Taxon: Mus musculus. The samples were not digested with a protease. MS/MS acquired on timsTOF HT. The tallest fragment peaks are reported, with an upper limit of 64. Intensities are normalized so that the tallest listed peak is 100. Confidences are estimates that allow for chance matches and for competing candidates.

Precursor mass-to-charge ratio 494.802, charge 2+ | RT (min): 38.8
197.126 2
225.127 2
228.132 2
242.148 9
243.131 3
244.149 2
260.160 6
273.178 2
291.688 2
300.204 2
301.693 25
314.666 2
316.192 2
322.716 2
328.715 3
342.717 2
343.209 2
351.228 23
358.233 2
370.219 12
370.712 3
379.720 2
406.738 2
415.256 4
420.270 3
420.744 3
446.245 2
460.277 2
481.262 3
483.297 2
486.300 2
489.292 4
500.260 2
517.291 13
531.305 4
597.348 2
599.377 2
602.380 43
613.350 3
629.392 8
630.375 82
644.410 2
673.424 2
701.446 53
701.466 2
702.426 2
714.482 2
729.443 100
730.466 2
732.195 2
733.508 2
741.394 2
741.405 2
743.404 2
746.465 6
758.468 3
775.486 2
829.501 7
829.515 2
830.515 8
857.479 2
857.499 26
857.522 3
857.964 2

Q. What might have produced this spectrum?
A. GGVRFLVQL - confident

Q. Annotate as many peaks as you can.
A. [(243.131, "y2-NH3"), (260.160, "y2"), (370.219, "b4"), (420.744, "b8-NH3 2+"), (489.292, "a5"), (500.260, "b5-NH3"), (517.291, "b5"), (602.380, "a6"), (613.350, "b6-NH3"), (630.375, "b6"), (701.446, "a7"), (729.443, "b7"), (758.468, "y6-NH3"), (775.486, "y6"), (829.501, "a8"), (857.499, "b8"), (857.522, "y7-NH3")]

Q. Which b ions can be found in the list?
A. b4, b5, b6, b7 and b8.

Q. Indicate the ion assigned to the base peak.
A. m/z 729.443 is labelled b7, which refers to the first 7 residues (GGVRFLV), charge 1+.

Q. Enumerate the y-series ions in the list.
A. y2 and y6.